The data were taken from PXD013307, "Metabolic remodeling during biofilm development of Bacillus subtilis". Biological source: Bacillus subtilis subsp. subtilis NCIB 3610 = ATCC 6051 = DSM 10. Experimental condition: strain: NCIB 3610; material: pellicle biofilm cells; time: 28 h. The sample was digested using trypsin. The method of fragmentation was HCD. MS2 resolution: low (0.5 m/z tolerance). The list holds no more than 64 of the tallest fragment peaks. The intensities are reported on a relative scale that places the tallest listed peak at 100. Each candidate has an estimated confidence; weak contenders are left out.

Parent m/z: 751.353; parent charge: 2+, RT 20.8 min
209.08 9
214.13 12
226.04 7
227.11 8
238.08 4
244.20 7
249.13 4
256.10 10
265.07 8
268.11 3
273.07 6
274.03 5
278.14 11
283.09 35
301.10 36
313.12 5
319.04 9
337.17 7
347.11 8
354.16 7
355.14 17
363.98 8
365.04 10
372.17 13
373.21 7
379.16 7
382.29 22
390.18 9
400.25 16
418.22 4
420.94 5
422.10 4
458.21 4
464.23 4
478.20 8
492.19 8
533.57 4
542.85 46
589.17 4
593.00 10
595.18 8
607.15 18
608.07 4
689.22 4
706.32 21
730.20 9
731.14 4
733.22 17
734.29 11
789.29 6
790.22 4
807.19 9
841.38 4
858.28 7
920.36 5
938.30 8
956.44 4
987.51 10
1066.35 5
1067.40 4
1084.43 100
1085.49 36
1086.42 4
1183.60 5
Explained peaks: 278.14 (y2 +MK); 379.16 (y3 +T); 478.20 (y4 +V); 593.00 (y5 +D); 730.20 (y6 +H); 858.28 (y7 +Q); 987.51 (y8 +E); 1084.43 (y9 +P); 542.85 (y9++); 1183.60 (y10 +V); 319.04 (b4); 418.22 (b5 +V); 841.38 (y7-NH3); 1066.35 (y9-H2O); 214.13 (b3-H2O); 301.10 (b4-H2O); 400.25 (b5-H2O); 390.18 (a5); 731.14 (y6 M+1); 1085.49 (y9 M+1)
Candidates, best first:
1. GSSSVPEQHDVTMK (confidence 99%)
Formula: C61H100N18O24S | Monoisotopic mass: 1500.6879 Da | Backbone bonds with an ion: 9 of 13 | Observed mass: 1500.691 Da | Order not fixed by the main ion series: G1-S4, M13-K14